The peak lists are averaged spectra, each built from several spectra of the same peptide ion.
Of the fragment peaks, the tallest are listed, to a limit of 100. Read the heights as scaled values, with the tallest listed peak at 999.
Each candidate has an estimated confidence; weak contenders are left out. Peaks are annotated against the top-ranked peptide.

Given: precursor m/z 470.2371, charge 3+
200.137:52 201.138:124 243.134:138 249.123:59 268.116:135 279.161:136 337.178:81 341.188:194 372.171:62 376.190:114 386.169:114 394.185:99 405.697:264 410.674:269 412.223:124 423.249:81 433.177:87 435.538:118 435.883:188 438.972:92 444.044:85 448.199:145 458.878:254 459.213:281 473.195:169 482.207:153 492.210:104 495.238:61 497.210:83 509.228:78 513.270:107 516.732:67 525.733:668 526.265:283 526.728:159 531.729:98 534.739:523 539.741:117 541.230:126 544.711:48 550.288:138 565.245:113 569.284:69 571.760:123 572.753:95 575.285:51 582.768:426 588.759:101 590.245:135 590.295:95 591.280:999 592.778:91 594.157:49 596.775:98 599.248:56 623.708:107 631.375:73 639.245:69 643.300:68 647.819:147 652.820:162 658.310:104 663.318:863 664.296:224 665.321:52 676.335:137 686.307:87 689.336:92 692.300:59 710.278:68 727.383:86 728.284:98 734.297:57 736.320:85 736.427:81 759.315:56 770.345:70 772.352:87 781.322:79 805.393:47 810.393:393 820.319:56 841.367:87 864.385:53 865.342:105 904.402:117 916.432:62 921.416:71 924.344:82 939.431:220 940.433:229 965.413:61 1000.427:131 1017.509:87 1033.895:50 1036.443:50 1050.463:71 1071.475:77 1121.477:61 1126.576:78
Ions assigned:
341.188	y3
412.223	y4
526.265	y5
663.318	y6
810.393	y7
405.697	y7²⁺
939.431	y8
591.280	y10²⁺
647.819	y11²⁺
921.416	y8-H2O
525.733	y9-H2O²⁺
582.768	y10-NH3²⁺
200.137	a2
372.171	LEE internal
940.433	y8 isotope
Putative IDs: {"NLLEEFHNAHGK": "99%"}
Chemical formula: C62H93N19O19; Theoretical neutral mass: 1407.6895 Da; Intensity explained: 36%; Backbone bonds with an ion: 8 of 11; Residues the ladder does not order: L3-E4, H10-K12

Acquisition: The material is from Zea mays. Fragmentation technique: CID.